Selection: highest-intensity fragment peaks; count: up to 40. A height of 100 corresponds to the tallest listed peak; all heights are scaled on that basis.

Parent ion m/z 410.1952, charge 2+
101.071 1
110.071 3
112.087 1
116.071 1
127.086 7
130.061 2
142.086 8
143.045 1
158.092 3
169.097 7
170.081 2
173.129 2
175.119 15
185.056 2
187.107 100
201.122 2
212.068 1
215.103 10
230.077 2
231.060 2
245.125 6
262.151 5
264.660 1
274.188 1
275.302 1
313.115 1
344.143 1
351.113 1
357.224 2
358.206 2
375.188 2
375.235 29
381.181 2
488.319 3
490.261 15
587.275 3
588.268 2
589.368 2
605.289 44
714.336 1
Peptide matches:
  DVDDLSR - 99%
PTMs: none
Formula: C32H54N10O15
Monoisotopic mass: 818.3770 Da
Cleavages seen: 5 of 6
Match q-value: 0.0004
Labelled peaks:
101.071 1 unassigned
110.071 3 unassigned
112.087 1 immonium R-NH3
116.071 1 unassigned
127.086 7 unassigned
130.061 2 unassigned
142.086 8 unassigned
143.045 1 unassigned
158.092 3 y1-NH3
169.097 7 unassigned
170.081 2 unassigned
173.129 2 internal LS-CO
175.119 15 y1
185.056 2 unassigned
187.107 100 a2
201.122 2 internal LS
212.068 1 unassigned
215.103 10 b2
230.077 2 unassigned
231.060 2 internal DD
245.125 6 y2-NH3
262.151 5 y2
264.660 1 unassigned
274.188 1 unassigned
275.302 1 unassigned
313.115 1 unassigned
344.143 1 internal DDL
351.113 1 unassigned
357.224 2 y3-H2O
358.206 2 y3-NH3
375.188 2 unassigned
375.235 29 y3
381.181 2 unassigned
488.319 3 unassigned
490.261 15 y4
587.275 3 y5-H2O
588.268 2 y5-NH3
589.368 2 unassigned
605.289 44 y5
714.336 1 unassigned

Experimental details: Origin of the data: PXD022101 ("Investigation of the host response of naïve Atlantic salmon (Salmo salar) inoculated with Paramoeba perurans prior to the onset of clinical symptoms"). Species of origin: Salmo salar. Experimental condition: material: blood serum. The protease used was trypsin. Which instrument and fragmentation? Q Exactive and HCD.